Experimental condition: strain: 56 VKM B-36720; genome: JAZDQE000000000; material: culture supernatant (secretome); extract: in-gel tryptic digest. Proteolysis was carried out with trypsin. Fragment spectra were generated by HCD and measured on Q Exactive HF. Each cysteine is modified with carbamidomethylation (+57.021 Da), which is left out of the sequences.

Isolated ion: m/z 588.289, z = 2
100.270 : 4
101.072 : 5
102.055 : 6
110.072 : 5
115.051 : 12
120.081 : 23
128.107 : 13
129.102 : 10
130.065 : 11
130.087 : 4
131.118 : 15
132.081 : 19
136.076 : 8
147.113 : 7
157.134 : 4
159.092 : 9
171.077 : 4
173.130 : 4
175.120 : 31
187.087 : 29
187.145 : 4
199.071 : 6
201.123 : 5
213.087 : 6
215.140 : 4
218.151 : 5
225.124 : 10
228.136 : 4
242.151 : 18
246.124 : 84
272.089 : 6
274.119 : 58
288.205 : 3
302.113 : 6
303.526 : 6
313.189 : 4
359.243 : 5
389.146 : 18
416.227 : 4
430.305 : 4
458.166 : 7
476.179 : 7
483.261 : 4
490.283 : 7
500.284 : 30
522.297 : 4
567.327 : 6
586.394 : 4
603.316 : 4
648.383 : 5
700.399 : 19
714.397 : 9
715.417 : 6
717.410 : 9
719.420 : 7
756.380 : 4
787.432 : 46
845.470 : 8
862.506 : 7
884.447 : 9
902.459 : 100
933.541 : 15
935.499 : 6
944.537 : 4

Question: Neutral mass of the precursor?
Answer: That works out to 1174.563 Da: (m/z − 1.00728) × 2.

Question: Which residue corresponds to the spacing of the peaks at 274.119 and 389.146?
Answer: Observed difference: 115.027. Matching residue: aspartate (D). Residue mass: 115.027.

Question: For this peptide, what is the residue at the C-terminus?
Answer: The residue is arginine (R).

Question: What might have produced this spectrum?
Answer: SWDSLSPLDR
Posterior probability: 99%

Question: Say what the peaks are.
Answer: 159.092 = imm. W | 173.130 = int(SL-CO) | 175.120 = y1 | 201.123 = int(SL) | 246.124 = a2 | 274.119 = b2 | 302.113 = int(WD) | 389.146 = b3 | 458.166 = b4-H2O | 476.179 = b4 | 483.261 = y4-NH3 | 500.284 = y4 | 700.399 = y6 | 787.432 = y7 | 884.447 = y8-H2O | 902.459 = y8